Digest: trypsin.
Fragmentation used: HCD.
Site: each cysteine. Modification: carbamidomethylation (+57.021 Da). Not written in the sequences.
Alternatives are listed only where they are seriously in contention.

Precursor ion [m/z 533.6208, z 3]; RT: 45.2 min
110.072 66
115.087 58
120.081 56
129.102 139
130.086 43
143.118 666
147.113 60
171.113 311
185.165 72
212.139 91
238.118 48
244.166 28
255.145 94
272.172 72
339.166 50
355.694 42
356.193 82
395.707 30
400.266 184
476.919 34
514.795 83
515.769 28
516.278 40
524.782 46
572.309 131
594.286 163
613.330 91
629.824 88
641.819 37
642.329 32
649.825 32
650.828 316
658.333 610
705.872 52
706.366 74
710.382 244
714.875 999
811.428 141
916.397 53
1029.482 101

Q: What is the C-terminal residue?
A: Residue: lysine (K).

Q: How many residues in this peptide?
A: Number of residues: 14.

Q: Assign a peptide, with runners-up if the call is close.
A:
1) AVLGDDEITREPRK	very strong, 99%

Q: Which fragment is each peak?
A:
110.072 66 unassigned
115.087 58 unassigned
120.081 56 unassigned
129.102 139 y1-H2O
130.086 43 y1-NH3
143.118 666 a2
147.113 60 y1
171.113 311 b2
185.165 72 unassigned
212.139 91 unassigned
238.118 48 unassigned
244.166 28 unassigned
255.145 94 unassigned
272.172 72 unassigned
339.166 50 unassigned
355.694 42 unassigned
356.193 82 unassigned
395.707 30 unassigned
400.266 184 y3
476.919 34 y12^3+
514.795 83 y8^2+
515.769 28 unassigned
516.278 40 unassigned
524.782 46 unassigned
572.309 131 y9^2+
594.286 163 unassigned
613.330 91 unassigned
629.824 88 y10^2+
641.819 37 unassigned
642.329 32 unassigned
649.825 32 y11-NH3^2+
650.828 316 unassigned
658.333 610 y11^2+
705.872 52 y12-H2O^2+
706.366 74 y12-NH3^2+
710.382 244 unassigned
714.875 999 y12^2+
811.428 141 unassigned
916.397 53 unassigned
1029.482 101 unassigned